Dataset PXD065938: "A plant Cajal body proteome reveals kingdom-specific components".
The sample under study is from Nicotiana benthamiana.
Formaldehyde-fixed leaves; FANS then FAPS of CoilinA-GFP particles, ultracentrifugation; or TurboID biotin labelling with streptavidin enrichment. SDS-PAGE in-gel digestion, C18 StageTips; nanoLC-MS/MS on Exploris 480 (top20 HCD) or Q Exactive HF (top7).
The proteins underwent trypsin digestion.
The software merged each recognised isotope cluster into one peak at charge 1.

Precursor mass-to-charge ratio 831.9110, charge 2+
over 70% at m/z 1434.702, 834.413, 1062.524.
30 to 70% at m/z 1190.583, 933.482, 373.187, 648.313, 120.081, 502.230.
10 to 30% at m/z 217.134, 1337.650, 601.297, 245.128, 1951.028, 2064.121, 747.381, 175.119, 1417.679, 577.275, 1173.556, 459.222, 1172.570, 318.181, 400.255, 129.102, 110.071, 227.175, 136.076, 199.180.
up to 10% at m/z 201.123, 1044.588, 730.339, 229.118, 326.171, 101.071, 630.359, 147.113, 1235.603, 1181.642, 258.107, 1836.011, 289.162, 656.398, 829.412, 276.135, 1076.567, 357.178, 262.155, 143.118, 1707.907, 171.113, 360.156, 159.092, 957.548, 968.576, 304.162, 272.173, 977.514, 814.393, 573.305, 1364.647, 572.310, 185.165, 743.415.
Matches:
1. LDPFQEVSVAC[Carbamidomethyl]LER (confidence 0.99)
Modified residues: carbamidomethylation on C11; Chemical formula: C72H115N19O24S; Calculated monoisotopic mass: 1661.8083 Da; Intensity explained: 76%; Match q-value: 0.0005; Precursor neutral mass: 1661.807 Da; Order not shown by the fragments: L1-D2, C11-L12
Assignments:
1434.702 → y12
834.413 → y7
1062.524 → y9
1190.583 → y10
933.482 → y8
373.187 → int(PFQ)
648.313 → y5
120.081 → F immonium
502.230 → int(PFQE)
217.134 → int(PF-CO)
1337.650 → y11
601.297 → b5
245.128 → int(PF)
747.381 → y6
175.119 → y1
1417.679 → y12-NH3
577.275 → y4
1173.556 → y10-NH3
1172.570 → y10-H2O
201.123 → a2
730.339 → b6
229.118 → b2
326.171 → b3
101.071 → Q immonium
258.107 → int(QE)
829.412 → b7
276.135 → int(FQ)
357.178 → int(QEV)
143.118 → int(VA-CO)
171.113 → int(VA)
360.156 → int(DPF)
304.162 → y2
573.305 → a5